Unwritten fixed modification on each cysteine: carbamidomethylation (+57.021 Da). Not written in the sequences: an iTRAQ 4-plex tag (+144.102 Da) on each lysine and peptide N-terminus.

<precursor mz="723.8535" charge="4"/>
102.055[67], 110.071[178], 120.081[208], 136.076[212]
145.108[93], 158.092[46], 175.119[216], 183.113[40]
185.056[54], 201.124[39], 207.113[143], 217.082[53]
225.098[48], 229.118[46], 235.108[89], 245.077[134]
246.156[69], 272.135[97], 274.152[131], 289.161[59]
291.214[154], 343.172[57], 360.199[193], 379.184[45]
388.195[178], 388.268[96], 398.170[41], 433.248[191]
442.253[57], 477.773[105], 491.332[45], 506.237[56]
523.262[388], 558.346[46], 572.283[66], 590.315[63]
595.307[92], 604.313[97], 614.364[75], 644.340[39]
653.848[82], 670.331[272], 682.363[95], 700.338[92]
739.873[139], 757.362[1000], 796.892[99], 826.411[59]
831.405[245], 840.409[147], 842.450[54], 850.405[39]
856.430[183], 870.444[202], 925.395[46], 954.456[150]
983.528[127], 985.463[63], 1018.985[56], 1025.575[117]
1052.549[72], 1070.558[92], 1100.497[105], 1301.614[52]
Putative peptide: ENPSQGLISHVGN(deam)GGSIDEVSFYANR
Assignment confidence: 0.98
Other candidates: n/a
PTMs: deamidation on N13; Chemical formula: C121[13C]3H190N35[15N]O44; Calculated monoisotopic mass: 2891.3808 Da; Mass error: +1.4 ppm; Intensity explained: 84%; Bond coverage: 23 of 25; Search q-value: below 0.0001; From protein: A-kinase anchor protein 3 (Akap3, O88987); Location: 106-131; Residues the ladder does not order: P3-S4
Matched peaks: 102.055 is imm. E | 110.071 is imm. H | 120.081 is imm. F | 136.076 is imm. Y | 145.108 is cleaved tag | 158.092 is y(1)-17 | 175.119 is y(1) | 183.113 is int IS-18 | 201.124 is int IS | 207.113 is int SF-28 | 217.082 is int DE-28 | 225.098 is int SH | 229.118 is int ID | 235.108 is int SF | 245.077 is int DE | 246.156 is a(1) | 272.135 is y(2)-17 | 274.152 is b(1) | 289.161 is y(2) | 343.172 is y(3)-17 | 360.199 is y(3) | 379.184 is y(6)^2+ | 388.195 is b(2) | 398.170 is int SFY | 506.237 is y(4)-17 | 523.262 is y(4) | 572.283 is b(4) | 595.307 is b(10)-18^2+ | 604.313 is b(10)^2+ | 653.848 is b(11)^2+ | 670.331 is y(5) | 682.363 is b(12)^2+ | 700.338 is b(5) | 739.873 is b(13)^2+ | 757.362 is b(6) | 796.892 is b(15)^2+ | 831.405 is b(16)-18^2+ | 840.409 is b(16)^2+ | 842.450 is a(7) | 856.430 is y(7) | 870.444 is b(7) | 954.456 is b(18)^2+ | 983.528 is b(8) | 1018.985 is b(19)^2+ | 1052.549 is b(9)-18 | 1070.558 is b(9) | 1100.497 is y(9) | 1301.614 is y(25)-17^2+

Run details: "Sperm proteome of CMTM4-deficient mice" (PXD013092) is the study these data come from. Sample origin: Mus musculus. Conditions of this sample: material: sperm; itraq mix: Cmtm4 knockout and wild type. The proteins were cleaved with trypsin. Data acquired on Q Exactive.